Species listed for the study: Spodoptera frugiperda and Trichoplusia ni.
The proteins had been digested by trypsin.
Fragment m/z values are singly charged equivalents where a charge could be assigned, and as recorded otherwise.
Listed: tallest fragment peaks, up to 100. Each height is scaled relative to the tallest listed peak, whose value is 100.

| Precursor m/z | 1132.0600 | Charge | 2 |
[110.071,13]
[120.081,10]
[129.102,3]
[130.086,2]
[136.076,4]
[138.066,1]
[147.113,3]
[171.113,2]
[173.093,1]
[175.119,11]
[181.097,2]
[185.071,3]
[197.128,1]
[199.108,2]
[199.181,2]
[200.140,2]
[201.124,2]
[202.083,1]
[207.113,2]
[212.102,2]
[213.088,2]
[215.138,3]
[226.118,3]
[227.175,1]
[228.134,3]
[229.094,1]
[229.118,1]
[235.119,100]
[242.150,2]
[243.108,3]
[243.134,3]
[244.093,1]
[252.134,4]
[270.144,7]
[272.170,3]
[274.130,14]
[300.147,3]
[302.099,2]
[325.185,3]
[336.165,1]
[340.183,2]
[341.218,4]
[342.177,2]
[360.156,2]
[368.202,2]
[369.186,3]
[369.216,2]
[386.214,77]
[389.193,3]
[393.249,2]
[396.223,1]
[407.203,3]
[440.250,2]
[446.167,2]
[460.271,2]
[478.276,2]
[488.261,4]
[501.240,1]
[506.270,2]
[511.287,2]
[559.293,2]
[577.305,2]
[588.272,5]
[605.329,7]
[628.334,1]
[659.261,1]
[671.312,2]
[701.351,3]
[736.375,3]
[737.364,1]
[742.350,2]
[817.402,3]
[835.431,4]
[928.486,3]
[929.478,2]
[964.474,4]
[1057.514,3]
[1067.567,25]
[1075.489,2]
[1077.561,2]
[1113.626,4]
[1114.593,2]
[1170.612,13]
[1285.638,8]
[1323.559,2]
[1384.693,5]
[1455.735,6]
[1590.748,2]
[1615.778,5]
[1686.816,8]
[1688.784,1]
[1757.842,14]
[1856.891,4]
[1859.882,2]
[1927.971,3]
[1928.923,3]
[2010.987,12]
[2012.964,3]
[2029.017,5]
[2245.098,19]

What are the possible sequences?
HPTAVAAC[Carbamidomethyl]AVDLENLISDPNR
Match confidence: 0.99

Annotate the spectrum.
235.119 [b2], 386.214 [y3], 1757.842 [y16], 110.071 [immonium H], 1170.612 [y10], 2010.987 [y19-H2O], 175.119 [y1], 1285.638 [y11], 1686.816 [y15], 270.144 [internal PTA], 1455.735 [y13], 1615.778 [y14], 1384.693 [y12], 2029.017 [y19], 588.272 [y5], 341.218 [internal NLI], 252.134 [internal PTA-H2O], 964.474 [y18++], 488.261 [b5-H2O], 1856.891 [y17], 243.134 [internal LE], 389.193 [b4-H2O], 1057.514 [y9], 369.186 [y3-NH3], 701.351 [y6], 407.203 [b4], 228.134 [internal NL], 928.486 [y8], 1927.971 [y18], 215.138 [internal LE-CO], 440.250 [internal PTAVA], 1859.882 [b18-H2O], 506.270 [b5], 199.108 [internal PT], 368.202 [y3-H2O], 201.124 [internal IS], 478.276 [a5], 446.167 [internal C[Carbamidomethyl]AVD], 212.102 [internal PN], 511.287 [internal PTAVAA], 181.097 [internal PT-H2O], 559.293 [b6-H2O], 213.088 [internal DP], 171.113 [internal AV], 1075.489 [b11-H2O], 200.140 [internal NL-CO], 199.181 [internal LI-CO], 242.150 [internal AVA], 577.305 [b6], 227.175 [internal LI], 501.240 [y4], 229.118 [internal DL], 244.093 [internal EN], 336.165 [b3], 173.093 [internal TA]

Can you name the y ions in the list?
y1, y3, y4, y5, y6, y8, y9, y10, y11, y12, y13, y14, y15, y16, y17, y18 and y19.